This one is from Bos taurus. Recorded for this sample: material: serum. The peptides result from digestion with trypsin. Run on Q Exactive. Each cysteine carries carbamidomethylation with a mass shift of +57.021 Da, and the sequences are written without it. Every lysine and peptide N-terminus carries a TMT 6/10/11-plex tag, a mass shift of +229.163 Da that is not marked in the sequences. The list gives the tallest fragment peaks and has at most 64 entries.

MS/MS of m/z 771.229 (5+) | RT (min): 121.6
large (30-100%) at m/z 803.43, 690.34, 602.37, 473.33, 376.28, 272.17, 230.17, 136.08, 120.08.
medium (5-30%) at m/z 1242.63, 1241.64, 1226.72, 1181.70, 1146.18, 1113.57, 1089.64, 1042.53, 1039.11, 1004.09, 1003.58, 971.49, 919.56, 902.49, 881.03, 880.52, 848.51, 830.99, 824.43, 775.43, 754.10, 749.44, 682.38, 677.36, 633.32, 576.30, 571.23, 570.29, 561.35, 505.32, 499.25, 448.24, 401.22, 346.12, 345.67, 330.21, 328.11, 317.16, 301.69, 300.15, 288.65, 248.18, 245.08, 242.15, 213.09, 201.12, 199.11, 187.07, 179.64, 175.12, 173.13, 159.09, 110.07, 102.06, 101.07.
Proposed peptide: SMQGGLVGSDETVALTAFVVIALHHGLAVFPEK
Confidence: 0.99
Formula: C170[13C]8H285N41[15N]2O49S
Protein match: Complement component 4A (C4A, A0AAA9S3H4)
Explained peaks: 101.07 is imm. Q; 102.06 is imm. E; 110.07 is imm. H; 120.08 is imm. F; 173.13 is internal-TV-CO; 201.12 is internal-TV; 230.17 is cleaved tag; 242.15 is internal-GLA; 245.08 is internal-DE; 301.69 is y3 2+; 328.11 is internal-DET-H2O; 346.12 is internal-DET; 376.28 is y1; 448.24 is b2; 505.32 is y2; 576.30 is b3; 602.37 is y3; 633.32 is b4; 682.38 is y10 2+; 690.34 is b5; 749.44 is y4; 775.43 is a6; 803.43 is b6; 830.99 is y13 2+; 848.51 is y5; 880.52 is y14 2+; 881.03 is y14 2+ isotope; 902.49 is b7; 919.56 is y6; 1003.58 is y16 2+; 1004.09 is y16 2+ isotope; 1039.11 is y17 2+; 1089.64 is y8; 1146.18 is y19 2+; 1181.70 is y20 2+; 1226.72 is y9